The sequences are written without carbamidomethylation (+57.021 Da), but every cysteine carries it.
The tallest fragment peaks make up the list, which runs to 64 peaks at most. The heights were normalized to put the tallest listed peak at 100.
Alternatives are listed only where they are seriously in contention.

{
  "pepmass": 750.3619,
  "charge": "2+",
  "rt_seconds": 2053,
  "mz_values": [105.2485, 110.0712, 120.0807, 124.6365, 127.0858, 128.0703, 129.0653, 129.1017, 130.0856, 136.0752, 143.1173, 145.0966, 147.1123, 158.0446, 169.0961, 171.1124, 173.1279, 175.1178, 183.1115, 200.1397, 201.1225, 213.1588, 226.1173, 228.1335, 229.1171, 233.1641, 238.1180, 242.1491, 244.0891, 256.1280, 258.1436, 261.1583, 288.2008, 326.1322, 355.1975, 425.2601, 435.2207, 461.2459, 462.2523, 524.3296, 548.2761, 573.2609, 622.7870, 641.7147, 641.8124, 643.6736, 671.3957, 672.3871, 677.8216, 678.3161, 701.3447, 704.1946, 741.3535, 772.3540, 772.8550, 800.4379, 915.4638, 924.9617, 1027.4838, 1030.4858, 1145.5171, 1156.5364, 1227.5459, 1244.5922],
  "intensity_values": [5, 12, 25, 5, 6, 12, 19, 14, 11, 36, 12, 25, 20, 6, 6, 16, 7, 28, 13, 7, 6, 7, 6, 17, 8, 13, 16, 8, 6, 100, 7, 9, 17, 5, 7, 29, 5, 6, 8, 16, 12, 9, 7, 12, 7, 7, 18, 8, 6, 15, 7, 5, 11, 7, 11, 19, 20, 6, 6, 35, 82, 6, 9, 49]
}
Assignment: (fo)-VQVDDDEFVHLR (85%)
Mods: formylation on the N-terminus; Formula: C65H98N18O23; Calculated mass: 1498.7052 Da; Share of listed intensity explained: 58%; Bond coverage: 11 of 11; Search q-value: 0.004; Protein's organism: Canis lupus; Neutral mass: 1498.709 Da; Order not fixed by the main ion series: none
Peak labels:
m/z 256.1280: b2
m/z 1145.5171: y9
m/z 1244.5922: y10
m/z 1030.4858: y8
m/z 425.2601: y3
m/z 175.1178: y1
m/z 120.0807: imm F
m/z 915.4638: y7
m/z 800.4379: y6
m/z 671.3957: y5
m/z 228.1335: a2
m/z 288.2008: y2
m/z 238.1180: b2-H2O
m/z 524.3296: y4
m/z 678.3161: y11-NH3^2
m/z 110.0712: imm H
m/z 128.0703: b1
m/z 741.3535: prec-H2O^2
m/z 1227.5459: y10-NH3
m/z 573.2609: y9^2
m/z 355.1975: b3
m/z 677.8216: y11-H2O^2

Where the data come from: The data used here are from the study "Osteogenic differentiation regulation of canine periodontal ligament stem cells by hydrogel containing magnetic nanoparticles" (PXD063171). The sample material stems from Canis lupus lupus. Sample conditions: material: periodontal ligament stem cells. Digestion enzyme: trypsin. The data come from Q Exactive.